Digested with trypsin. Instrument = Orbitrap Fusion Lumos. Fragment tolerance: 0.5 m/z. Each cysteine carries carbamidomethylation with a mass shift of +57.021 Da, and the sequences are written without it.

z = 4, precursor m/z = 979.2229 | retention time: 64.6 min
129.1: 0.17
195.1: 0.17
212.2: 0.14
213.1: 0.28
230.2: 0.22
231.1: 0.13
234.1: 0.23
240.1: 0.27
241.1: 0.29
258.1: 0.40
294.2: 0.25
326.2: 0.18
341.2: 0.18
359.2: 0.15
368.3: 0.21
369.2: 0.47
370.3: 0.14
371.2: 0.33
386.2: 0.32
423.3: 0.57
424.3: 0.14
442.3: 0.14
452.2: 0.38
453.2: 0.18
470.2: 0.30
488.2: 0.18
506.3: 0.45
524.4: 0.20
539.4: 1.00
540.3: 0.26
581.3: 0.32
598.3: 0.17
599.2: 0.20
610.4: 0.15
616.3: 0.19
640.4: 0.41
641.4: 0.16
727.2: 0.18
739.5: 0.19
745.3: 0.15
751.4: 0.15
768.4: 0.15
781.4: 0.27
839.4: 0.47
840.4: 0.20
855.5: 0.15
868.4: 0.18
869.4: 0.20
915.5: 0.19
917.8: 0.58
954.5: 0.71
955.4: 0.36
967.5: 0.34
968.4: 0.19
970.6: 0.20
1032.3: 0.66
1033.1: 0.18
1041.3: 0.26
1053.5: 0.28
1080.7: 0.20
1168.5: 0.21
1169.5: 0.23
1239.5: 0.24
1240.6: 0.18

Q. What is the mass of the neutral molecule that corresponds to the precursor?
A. In daltons, 3912.862, from (m/z − 1.00728) × 4.

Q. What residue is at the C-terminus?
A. Lysine (K).

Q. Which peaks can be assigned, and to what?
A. y1-H2O at 129.1, a2 at 230.2, y2 at 234.1, b2-H2O at 240.1, b2-NH3 at 241.1, b2 at 258.1, b3-NH3 at 369.2, b3-NH3 iso1 at 370.3, y3 at 371.2, b3 at 386.2, y4 at 442.3, b4-NH3 at 470.2, y5 at 539.4, y5 iso1 at 540.3, b5-H2O at 598.3, b5 at 616.3, y6 at 640.4, y6 iso1 at 641.4, b6 at 745.3, y7 at 768.4, y8 at 839.4, y8 iso1 at 840.4, y17++ or b14-H2O++ at 869.4, y18++ at 917.8, y9 at 954.5, y9 iso1 at 955.4, b17++ at 1041.3, y10 at 1053.5, y11 at 1168.5, y12 at 1239.5, y12 iso1 at 1240.6

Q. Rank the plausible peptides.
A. QEQTEEQQIVEEQRPVEPPVETAADVDAQTPAHSK
Estimated confidence: 0.99

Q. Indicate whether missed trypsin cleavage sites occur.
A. Zero missed sites.

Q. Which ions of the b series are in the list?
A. b2, b3, b5, b6 and b17.

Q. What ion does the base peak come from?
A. m/z: 539.4 | Ion: y5 | Description: the last 5 residues (PAHSK), charge 1+